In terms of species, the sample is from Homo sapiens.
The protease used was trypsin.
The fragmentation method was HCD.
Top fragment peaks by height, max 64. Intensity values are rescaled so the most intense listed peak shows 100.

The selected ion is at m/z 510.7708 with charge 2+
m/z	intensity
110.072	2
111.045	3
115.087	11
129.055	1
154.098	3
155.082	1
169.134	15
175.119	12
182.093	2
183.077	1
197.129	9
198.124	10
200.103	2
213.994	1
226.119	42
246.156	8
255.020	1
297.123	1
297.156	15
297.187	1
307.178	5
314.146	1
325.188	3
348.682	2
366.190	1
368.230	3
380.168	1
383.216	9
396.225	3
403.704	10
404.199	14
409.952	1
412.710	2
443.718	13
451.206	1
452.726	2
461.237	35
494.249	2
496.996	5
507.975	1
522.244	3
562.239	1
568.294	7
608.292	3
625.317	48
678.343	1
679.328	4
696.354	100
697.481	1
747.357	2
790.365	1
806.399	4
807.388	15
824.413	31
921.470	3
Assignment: VPQAGGQHAR
Confidence in the match: 99%
Modified residues: none | Formula: C42H69N17O13 | Mass error: +1.0 ppm | Intensity explained: 85% | Cleavages seen: 8 of 9
Annotation: 696.354 is y7, 625.317 is y6, 226.119 is PQ internal, 461.237 is y9^2, 824.413 is y8, 297.156 is PQA internal, 169.134 is a2, 807.388 is y8-NH3, 404.199 is y8-NH3^2, 175.119 is y1, 198.124 is PQ-CO internal, 197.129 is b2, 383.216 is y3, 246.156 is y2, 568.294 is y5, 307.178 is b3-H2O, 679.328 is y7-NH3, 396.225 is b4, 921.470 is y9, 325.188 is b3, 368.230 is a4, 608.292 is y6-NH3, 200.103 is QA internal, 412.710 is y8^2, 452.726 is y9-NH3^2, 110.072 is immonium H, 348.682 is y7^2, 494.249 is y4-NH3, 380.168 is GGQH internal, 314.146 is QAGG internal, 366.190 is y3-NH3